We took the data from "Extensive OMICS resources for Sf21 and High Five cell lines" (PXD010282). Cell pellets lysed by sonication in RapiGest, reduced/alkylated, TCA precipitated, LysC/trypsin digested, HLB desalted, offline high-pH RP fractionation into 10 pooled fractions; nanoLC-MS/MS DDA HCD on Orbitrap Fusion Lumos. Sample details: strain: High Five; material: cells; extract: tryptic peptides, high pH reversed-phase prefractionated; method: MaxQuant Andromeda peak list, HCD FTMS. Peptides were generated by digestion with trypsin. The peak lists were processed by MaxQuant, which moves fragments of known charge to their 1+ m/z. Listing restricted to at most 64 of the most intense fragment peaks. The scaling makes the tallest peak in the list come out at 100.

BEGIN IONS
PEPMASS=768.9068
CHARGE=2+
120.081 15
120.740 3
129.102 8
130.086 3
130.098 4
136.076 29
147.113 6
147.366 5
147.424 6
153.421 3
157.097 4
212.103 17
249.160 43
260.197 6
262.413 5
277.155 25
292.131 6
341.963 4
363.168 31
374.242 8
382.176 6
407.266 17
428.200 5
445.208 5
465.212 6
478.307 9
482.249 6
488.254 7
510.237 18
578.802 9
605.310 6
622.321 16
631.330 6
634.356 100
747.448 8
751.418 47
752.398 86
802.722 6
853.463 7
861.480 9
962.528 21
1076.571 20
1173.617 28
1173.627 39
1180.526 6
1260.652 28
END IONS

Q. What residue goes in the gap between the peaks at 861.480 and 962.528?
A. It works out to 101.048, which fits threonine (T) (residue mass 101.048).

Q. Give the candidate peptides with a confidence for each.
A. YLSPNTNIPYAGVK (0.99)

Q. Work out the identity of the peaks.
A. 147.113 is y1, 374.242 is y4, 634.356 is y6, 747.448 is y7, 861.480 is y8, 962.528 is y9, 1076.571 is y10, 1173.627 is y11, 1260.652 is y12, 277.155 is b2, 129.102 is y1-H2O, 130.086 is y1-NH3, 578.802 is y11-NH3^2, 622.321 is y12-NH3^2, 249.160 is a2, 157.097 is int GV, 212.103 is int PN, 292.131 is int YAG, 488.254 is int NIPY, 136.076 is imm Y

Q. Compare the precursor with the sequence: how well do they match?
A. Theoretical m/z 768.9065; mass error +0.4 ppm.

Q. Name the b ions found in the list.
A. b2.